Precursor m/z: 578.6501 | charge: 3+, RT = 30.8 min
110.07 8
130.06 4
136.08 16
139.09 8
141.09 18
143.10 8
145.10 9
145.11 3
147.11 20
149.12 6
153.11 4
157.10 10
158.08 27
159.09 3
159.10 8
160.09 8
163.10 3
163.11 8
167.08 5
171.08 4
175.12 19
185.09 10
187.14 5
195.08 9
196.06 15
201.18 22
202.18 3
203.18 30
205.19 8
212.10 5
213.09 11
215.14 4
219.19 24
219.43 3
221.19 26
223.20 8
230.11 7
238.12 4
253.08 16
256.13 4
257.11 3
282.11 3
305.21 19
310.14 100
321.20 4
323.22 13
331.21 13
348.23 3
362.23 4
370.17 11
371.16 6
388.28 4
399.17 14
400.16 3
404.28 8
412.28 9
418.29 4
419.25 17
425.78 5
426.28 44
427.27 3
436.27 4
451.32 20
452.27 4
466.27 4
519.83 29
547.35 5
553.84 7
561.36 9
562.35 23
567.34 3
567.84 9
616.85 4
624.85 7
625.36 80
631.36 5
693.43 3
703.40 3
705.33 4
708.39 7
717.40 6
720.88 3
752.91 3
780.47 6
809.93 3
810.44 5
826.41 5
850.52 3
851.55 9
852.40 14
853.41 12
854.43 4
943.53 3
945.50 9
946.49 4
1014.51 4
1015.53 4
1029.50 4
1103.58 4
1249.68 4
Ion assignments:
- 230.11: y2 +NP
- 419.25: b1 +[+304.2054]-N
- 851.55: b2 +K[+304.2054]
- 426.28: b2^2+
- 567.84: b4^2+ +PW
- 1249.68: b5 +D
- 625.36: b5^2+
- 717.40: b7^2+ +PS
- 752.91: b8^2+ +A
- 809.93: b9^2+ +N
- 212.10: y2-H2O
- 213.09: y2-NH3
- 370.17: y4-H2O
- 371.16: y4-NH3
- 616.85: b5-NH3^2+
- 708.39: b7-H2O^2+
- 256.13: internal PSA
- 159.09: immonium W
- 305.21: intact tag
Top hit: [+304.2054]-NK[+304.2054]PWDPSANP [0.99]
Chemical formula: C64[13C]14H120N20[15N]2O22
Monoisotopic mass: 1732.9358 Da
Bonds covered: 7 of 9
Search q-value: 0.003
Protein match: Putative arylsulfatase B (C7M84_019351, A0A3R7LZ14)
Neutral mass: 1732.928 Da
Residues the ladder does not order: P3-W4, P6-S7

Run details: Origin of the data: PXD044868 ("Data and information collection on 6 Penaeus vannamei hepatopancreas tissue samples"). Organism(s): Penaeus vannamei. Recorded for this sample: material: hepatopancreas; treatment: white spot syndrome virus infection; time: 12 h post infection. The proteins had been digested by trypsin. Spectrometer: Q Exactive HF.